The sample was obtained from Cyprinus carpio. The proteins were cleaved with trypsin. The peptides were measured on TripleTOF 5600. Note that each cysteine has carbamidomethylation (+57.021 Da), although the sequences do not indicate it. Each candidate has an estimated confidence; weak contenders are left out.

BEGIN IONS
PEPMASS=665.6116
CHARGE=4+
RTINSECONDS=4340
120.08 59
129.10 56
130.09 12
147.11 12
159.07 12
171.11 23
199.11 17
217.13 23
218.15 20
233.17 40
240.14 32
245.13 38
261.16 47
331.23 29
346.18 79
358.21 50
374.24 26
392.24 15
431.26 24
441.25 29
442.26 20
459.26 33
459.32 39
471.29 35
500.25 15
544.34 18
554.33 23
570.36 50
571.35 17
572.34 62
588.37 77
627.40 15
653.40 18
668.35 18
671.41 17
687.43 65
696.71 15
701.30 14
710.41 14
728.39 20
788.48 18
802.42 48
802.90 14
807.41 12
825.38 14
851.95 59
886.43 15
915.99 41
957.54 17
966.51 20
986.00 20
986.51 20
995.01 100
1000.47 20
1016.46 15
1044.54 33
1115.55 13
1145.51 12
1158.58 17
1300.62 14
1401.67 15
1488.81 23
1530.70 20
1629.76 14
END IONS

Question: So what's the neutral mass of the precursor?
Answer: Subtract 1.00728 from the m/z and multiply the result by 4: 2658.417 Da.

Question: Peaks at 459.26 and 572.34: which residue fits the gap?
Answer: Observed difference: 113.08. Matching residue: leucine or isoleucine (L/I). Residue mass: 113.08.

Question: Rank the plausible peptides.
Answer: TPFLLVGTQVDLRDDSNTVEKLAK - 0.99

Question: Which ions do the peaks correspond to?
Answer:
mz,ion
218.15,y2+
331.23,y3+
459.32,y4+
588.37,y5+
687.43,y6+
788.48,y7+
1488.81,y13+
802.42,y14++
851.95,y15++
915.99,y16++
966.51,y17++
995.01,y18++
1044.54,y19++
696.71,y19+++
199.11,b2+
346.18,b3+
459.26,b4+
572.34,b5+
671.41,b6+
957.54,b9+
129.10,y1-H2O+
130.09,y1-NH3+
570.36,y5-H2O+
571.35,y5-NH3+
986.00,y18-H2O++
986.51,y18-NH3++
441.25,b4-H2O+
554.33,b5-H2O+
653.40,b6-H2O+
710.41,b7-H2O+
171.11,a2+
431.26,a4+
217.13,PF-CO internal
245.13,PF internal
358.21,PFL internal
471.29,PFLL internal
500.25,DLRD internal
120.08,F immonium

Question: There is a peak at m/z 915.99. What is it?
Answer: The ion y16++ accounts for m/z 915.99: the last 16 residues (QVDLRDDSNTVEKLAK), charge 2+.